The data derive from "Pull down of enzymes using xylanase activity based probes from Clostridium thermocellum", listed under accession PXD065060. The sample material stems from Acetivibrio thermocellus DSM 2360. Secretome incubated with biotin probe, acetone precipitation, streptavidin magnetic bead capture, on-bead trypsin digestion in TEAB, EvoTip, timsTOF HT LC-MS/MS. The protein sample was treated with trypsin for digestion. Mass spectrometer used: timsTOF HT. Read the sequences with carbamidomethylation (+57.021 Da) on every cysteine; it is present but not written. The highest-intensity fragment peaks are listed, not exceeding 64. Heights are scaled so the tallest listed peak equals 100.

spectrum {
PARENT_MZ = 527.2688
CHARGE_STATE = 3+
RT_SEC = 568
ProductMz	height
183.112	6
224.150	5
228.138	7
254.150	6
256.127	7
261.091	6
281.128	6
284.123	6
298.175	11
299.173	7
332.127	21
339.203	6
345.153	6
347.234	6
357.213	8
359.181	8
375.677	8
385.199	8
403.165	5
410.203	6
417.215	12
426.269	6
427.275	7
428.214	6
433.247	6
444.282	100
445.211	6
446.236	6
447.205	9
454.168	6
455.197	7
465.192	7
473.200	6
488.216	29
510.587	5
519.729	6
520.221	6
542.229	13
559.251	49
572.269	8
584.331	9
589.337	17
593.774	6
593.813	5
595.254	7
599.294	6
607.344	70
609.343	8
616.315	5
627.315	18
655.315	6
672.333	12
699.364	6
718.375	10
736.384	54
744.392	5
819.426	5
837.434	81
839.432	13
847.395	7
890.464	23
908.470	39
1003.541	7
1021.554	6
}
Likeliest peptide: NLMEALATEYPTVK
Confidence in the match: 90%
PTMs: none | Mass error: -7.4 ppm | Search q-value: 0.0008 | Species: Acetivibrio thermocellus | Residues the ladder does not order: N1-E4, P11-K14
Peak labels: y4 444.282 | y7 837.434 | y5 607.344 | y6 736.384 | b5 559.251 | y8 908.470 | b4 488.216 | y8-H2O 890.464 | int(MEA) 332.127 | y5-H2O 589.337 | b5-NH3 542.229 | b6 672.333 | int(PTV) 298.175 | y6-H2O 718.375 | int(ALAT) 357.213 | y9-H2O 1003.541 | int(LMEA) 445.211 | y9 1021.554 | int(ME) 261.091 | b6-NH3 655.315 | y4-H2O 426.269 | y7-H2O 819.426